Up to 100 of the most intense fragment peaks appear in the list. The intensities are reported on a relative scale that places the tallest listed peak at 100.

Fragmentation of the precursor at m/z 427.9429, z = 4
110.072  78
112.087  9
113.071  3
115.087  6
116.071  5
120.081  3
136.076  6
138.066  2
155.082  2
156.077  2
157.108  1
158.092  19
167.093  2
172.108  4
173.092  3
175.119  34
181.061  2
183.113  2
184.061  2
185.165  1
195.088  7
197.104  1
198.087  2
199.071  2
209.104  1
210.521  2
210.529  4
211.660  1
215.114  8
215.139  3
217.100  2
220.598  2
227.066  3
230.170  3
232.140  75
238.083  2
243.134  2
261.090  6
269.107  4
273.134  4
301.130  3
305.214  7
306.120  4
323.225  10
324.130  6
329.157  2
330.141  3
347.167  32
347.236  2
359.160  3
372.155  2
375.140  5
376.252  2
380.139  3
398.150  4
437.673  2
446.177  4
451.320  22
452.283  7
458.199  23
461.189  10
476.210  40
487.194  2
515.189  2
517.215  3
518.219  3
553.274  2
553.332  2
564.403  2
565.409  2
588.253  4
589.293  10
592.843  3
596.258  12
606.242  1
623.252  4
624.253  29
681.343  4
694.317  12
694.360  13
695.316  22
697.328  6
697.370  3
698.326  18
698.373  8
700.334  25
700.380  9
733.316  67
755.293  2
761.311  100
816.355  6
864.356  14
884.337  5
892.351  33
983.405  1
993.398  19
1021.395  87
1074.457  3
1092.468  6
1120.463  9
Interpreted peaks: y1+ +R at 175.12 | y2+ +G at 232.14 | y3+ +D at 347.17 | y4+ +E at 476.21 | y5+ +L at 589.29 | b2+ +HG at 195.09 | b3+ +E at 324.13 | b4+ +H at 461.19 | b5+ +Y at 624.25 | b6+ +H at 761.31 | b7+ +M at 892.35 | b8+ +E at 1021.40 | b9+ +V at 1120.46 | y1-H2O+ at 157.11 | y1-NH3+ at 158.09 | y2-NH3+ at 215.11 | y3-H2O+ at 329.16 | y3-NH3+ at 330.14 | y4-H2O+ at 458.20 | b3-H2O+ at 306.12 | b5-H2O+ at 606.24 | b6-H2O++ at 372.16 | b7-H2O++ at 437.67 | a2+ at 167.09 | a5+ at 596.26 | a6+ at 733.32 | a7+ at 864.36 | a8+ at 993.40 | a9+ at 1092.47 | internal LE-CO at 215.14 | internal LE at 243.13 | internal ME at 261.09 | internal HM at 269.11 | internal HY-CO at 273.13 | internal HY at 301.13 | internal HME-H2O at 380.14 | internal HME at 398.15 | internal GEHY at 487.19 | immonium H at 110.07 | immonium R-NH3 at 112.09 | immonium Y at 136.08
Proposed peptide: HGEHYHMEVLEDGR
P(correct): 0.99
Modifications: none
Chemical formula: C72H105N23O24S
Mass error: +0.1 ppm
Taxon: Python bivittatus
Observed mass: 1707.742 Da
Residues whose order the peaks leave open: H1-G2

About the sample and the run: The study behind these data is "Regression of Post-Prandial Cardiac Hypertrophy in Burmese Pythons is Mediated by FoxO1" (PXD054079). The sample comes from Python bivittatus. Experimental condition: material: heart ventricle tissue; mixed: pooled feeding timepoints (TMT multiplex). The peptides come from proteins digested with trypsin. Acquired on Q Exactive HF-X. The software merged each recognised isotope cluster into one peak at charge 1.